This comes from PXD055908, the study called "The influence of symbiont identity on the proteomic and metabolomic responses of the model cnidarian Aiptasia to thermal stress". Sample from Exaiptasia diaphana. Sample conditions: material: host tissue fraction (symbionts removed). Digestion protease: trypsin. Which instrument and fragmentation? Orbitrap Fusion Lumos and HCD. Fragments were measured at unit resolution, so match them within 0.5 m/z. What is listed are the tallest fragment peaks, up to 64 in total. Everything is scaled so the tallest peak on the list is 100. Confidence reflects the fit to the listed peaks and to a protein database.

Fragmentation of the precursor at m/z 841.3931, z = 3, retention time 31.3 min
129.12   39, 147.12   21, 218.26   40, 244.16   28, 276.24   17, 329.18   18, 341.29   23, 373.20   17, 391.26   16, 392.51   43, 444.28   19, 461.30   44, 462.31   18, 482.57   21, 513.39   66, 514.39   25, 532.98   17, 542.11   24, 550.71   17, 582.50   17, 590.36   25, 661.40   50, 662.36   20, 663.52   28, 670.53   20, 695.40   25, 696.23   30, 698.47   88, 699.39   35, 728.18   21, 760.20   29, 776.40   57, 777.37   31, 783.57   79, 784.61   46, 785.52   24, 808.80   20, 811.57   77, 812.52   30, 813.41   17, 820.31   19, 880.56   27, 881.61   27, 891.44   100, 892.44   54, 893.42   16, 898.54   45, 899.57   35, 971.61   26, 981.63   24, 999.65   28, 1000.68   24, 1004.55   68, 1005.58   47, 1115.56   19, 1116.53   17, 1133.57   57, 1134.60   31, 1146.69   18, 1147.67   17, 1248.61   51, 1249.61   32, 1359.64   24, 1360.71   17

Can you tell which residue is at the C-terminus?
K, that is, lysine.

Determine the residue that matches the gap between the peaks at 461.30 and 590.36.
gap=129.06; residue=glutamate (E); residue mass=129.04

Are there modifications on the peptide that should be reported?
Yes (oxidation on M10).

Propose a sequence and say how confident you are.
1. RKLDGQISTM(ox)QDELDDAENEAK, probability 99%

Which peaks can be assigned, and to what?
891.44 is y8; 698.47 is b6; 811.57 is b7; 1004.55 is y9; 513.39 is b4; 1133.57 is y10; 776.40 is y7; 892.44 is y8 isotope; 1248.61 is y11; 661.40 is y6; 898.54 is b8; 461.30 is y4; 218.26 is y2; 129.12 is a1 or y1-H2O; 699.39 is b6 isotope; 1249.61 is y11 isotope; 1134.60 is y10 isotope; 777.37 is y7 isotope; 812.52 is b7 isotope; 760.20 is b13²⁺; 999.65 is b9; 880.56 is b8-H2O; 971.61 is a9; 590.36 is y5; 514.39 is b4 isotope; 695.40 is b12²⁺; 981.63 is b9-H2O; 1359.64 is y12-NH3; 147.12 is y1; 662.36 is y6 isotope; 1115.56 is y10-H2O; 444.28 is y4-NH3; 462.31 is y4 isotope; 1146.69 is b10; 329.18 is y3-H2O; 1360.71 is y12-NH3 isotope; 1147.67 is b10 isotope

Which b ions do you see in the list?
b4, b6, b7, b8, b9, b10, b12 and b13.